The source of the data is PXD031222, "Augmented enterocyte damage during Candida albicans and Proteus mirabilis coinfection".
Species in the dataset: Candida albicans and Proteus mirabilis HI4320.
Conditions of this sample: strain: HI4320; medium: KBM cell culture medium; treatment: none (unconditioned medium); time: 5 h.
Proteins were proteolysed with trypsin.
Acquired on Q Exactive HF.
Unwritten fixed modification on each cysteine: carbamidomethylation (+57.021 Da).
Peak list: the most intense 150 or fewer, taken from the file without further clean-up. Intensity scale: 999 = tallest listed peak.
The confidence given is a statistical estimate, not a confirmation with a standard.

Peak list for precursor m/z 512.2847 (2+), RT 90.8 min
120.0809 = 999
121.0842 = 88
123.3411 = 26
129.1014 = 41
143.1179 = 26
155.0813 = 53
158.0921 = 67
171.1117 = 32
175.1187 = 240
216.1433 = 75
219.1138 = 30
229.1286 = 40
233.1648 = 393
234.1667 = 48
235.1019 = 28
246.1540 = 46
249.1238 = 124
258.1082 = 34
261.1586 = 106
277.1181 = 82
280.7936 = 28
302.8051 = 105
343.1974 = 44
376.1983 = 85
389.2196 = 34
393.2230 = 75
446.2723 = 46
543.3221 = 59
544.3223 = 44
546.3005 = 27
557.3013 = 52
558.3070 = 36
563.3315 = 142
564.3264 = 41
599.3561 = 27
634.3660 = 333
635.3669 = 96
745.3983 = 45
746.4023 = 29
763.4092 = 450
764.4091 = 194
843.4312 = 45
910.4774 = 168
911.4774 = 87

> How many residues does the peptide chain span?
The peptide is 9 residues long.

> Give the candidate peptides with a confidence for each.
IFEAGLFAR
Assignment confidence: 0.99

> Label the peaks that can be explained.
120.0809 -> immonium F, 121.0842 -> immonium F M+1, 143.1179 -> GL-CO internal, 158.0921 -> y1-NH3+, 171.1117 -> GL internal, 175.1187 -> y1+, 219.1138 -> FA internal, 229.1286 -> y2-NH3+, 233.1648 -> a2+, 234.1667 -> a2+ M+1, 246.1540 -> y2+, 249.1238 -> FE-CO internal, 258.1082 -> EAG internal, 261.1586 -> b2+, 277.1181 -> FE internal, 376.1983 -> y3-NH3+, 389.2196 -> AGLF internal, 393.2230 -> y3+, 546.3005 -> y5-NH3+, 563.3315 -> y5+, 634.3660 -> y6+, 635.3669 -> y6+ M+1, 745.3983 -> y7-H2O+, 746.4023 -> y7-H2O+ M+1, 763.4092 -> y7+, 764.4091 -> y7+ M+1, 910.4774 -> y8+, 911.4774 -> y8+ M+1

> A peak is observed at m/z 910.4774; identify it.
For m/z 910.4774, the assignment is y8+: the last 8 residues (FEAGLFAR), charge 1+.

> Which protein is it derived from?
DNA-directed RNA polymerase subunit beta (rpoB, B4EYU9, Proteus mirabilis), residues 966 to 974.